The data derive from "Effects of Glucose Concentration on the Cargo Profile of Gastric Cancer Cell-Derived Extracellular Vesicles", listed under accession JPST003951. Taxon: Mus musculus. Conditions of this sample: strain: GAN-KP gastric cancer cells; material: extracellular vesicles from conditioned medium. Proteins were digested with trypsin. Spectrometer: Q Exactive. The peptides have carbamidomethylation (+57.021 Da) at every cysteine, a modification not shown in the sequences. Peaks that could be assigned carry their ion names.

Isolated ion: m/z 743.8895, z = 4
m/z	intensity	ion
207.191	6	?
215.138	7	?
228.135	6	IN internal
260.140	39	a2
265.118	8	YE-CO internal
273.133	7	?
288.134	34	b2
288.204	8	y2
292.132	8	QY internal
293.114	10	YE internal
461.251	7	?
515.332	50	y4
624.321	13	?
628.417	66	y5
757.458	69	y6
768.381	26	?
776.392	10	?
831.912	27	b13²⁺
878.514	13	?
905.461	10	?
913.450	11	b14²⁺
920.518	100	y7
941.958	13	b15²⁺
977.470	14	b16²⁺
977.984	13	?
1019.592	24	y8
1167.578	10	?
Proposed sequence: TWSEKDLRELFEQYGAVYEINILR 0.90
Formula: C136H206N34O41
Monoisotopic mass: 2971.5080 Da
Mass error: +7.0 ppm
Intensity explained: 80%
Cleavages seen: 10 of 23
Source protein: CUGBP Elav-like family member 1 (Celf1, P28659)
Location: 26-49
Species: Mus musculus
Neutral mass: 2971.529 Da
Order not shown by the fragments: T1-W2, S3-Q13, N21-I22, L23-R24